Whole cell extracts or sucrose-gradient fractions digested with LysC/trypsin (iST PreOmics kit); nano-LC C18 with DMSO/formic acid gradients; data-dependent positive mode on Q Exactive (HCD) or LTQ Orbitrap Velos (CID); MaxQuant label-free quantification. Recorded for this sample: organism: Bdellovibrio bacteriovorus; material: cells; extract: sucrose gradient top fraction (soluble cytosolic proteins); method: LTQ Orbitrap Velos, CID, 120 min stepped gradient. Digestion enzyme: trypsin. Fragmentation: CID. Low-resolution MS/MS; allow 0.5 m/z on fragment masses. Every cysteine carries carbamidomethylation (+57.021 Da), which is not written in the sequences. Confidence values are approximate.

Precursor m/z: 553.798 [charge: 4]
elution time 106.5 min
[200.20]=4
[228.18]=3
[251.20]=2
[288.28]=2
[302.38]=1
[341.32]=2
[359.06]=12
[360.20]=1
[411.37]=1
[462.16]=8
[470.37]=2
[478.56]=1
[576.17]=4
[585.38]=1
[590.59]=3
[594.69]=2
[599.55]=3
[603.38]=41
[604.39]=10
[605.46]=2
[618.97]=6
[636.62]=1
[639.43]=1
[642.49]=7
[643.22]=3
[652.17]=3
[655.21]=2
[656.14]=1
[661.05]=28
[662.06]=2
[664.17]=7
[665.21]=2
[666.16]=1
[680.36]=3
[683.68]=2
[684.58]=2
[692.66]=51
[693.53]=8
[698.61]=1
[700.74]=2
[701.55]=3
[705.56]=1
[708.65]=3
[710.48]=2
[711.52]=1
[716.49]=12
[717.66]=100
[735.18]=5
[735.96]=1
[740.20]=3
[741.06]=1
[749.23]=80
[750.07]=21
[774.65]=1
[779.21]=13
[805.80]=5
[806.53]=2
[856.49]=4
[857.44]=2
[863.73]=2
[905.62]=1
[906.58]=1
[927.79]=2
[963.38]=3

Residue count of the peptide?
21 residues long.

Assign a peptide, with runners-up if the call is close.
IPIAHLHGGEATEGLIDEAIR (99%)

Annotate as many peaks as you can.
288.28 = y_2, 603.38 = y_5, 716.49 = y_6, 599.55 = b_12^2+, 664.17 = b_13^2+, 692.66 = b_14^2+, 749.23 = b_15^2+, 341.32 = y_3-18, 470.37 = y_4-18, 359.06 = y_3 or y_6^2+, 604.39 = y_5 13C

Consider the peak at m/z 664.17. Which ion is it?
m/z 664.17 is labelled b_13^2+, which refers to the first 13 residues (IPIAHLHGGEATE), charge 2+.